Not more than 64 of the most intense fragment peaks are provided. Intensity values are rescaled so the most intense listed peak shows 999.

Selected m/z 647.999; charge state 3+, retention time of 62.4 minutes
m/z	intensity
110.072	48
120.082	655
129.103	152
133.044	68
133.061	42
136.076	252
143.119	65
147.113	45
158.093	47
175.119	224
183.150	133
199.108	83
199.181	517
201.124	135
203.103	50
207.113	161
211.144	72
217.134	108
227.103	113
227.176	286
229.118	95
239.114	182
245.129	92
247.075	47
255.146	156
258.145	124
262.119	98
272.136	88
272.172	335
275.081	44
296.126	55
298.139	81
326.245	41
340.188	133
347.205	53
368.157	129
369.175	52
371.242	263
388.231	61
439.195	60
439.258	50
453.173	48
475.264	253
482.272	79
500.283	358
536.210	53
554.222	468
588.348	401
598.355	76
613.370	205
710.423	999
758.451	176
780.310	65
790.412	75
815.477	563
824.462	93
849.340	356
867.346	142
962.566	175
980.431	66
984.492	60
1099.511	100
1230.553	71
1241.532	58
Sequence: THEADPESIFGGIISVNR, almost certain, 99%
Elemental formula: C84H132N24O29 | Theoretical neutral mass: 1940.9592 Da | Explained intensity: 40% | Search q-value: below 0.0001 | Protein: Bifunctional purine biosynthesis protein PurH (purH, A0A0B7GX43)
Peaks accounted for:
110.07: Imm-H
120.08: Imm-F
158.09: y1-17
175.12: y1
239.11: b2
262.12: internal-FGG
272.14: y2-17
368.16: b3
388.23: y3
439.20: b4
453.17: internal-HEAD
475.26: y4
536.21: b5-18
554.22: b5
588.35: y5
758.45: y7
780.31: b7
815.48: y8
849.34: b8-18
867.35: b8
980.43: b9

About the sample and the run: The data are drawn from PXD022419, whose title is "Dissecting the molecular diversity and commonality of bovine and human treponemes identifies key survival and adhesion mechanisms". Recorded for this sample: material: cell pellet. Enzymatic digestion was performed using trypsin. Spectra were acquired on Q Exactive.